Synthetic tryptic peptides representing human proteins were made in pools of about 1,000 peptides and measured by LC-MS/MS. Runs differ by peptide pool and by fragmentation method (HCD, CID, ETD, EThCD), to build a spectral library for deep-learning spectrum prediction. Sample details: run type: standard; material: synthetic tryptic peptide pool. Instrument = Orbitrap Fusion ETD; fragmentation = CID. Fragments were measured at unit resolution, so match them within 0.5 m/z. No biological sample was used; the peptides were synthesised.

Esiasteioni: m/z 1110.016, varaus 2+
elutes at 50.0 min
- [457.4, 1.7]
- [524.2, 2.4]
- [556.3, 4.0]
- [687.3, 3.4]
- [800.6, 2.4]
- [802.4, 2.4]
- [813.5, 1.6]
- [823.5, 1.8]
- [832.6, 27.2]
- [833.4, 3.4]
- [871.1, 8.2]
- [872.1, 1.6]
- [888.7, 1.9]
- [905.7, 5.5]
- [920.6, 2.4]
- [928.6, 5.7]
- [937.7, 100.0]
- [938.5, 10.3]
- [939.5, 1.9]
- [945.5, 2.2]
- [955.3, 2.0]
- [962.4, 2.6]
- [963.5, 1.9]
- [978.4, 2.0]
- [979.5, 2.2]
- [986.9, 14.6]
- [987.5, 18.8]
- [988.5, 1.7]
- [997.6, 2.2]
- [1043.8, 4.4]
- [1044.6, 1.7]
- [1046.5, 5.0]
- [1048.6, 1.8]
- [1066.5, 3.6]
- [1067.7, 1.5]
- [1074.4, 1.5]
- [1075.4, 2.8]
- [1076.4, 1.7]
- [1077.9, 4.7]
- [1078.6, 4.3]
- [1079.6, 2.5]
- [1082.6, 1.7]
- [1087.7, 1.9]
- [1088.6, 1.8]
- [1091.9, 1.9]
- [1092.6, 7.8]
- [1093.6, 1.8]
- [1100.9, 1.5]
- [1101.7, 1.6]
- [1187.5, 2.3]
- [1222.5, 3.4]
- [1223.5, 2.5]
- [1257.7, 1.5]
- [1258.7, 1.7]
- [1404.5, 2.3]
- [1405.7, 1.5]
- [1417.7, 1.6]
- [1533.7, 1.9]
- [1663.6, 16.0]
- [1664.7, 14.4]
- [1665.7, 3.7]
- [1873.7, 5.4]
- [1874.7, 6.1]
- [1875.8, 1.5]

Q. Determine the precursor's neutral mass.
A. From (m/z − 1.00728) × 2 we get 2218.017 Da.

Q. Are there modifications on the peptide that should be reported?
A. Yes, the peptide carries oxidation on M11 and carbamidomethylation on C13.

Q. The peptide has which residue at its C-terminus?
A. It is aspartate (D).

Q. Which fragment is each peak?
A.
y4 524.2
y5 687.3
y6 802.4
y7 962.4
y8 1075.4
y9 1222.5
y14 1663.6
y14++ 832.6
y16 1873.7
y16++ 937.7
y17++ 986.9
b5 556.3
b10 997.6
b12 1257.7
b13 1417.7
y11-H2O 1404.5
b10-H2O 979.5
y7 M+1 963.5
y8 M+1 1076.4
y9 M+1 1223.5
y11-H2O M+1 1405.7
y14 M+1 1664.7
y16 M+1 1874.7

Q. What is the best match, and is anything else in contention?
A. VFVPLPGSTVM[Oxidation]LC[Carbamidomethyl]DYKFDD (strong, 90%)

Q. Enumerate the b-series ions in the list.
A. b5, b10, b12 and b13.

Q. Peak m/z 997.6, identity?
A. m/z 997.6 is labelled b10, which refers to the first 10 residues (VFVPLPGSTV), charge 1+.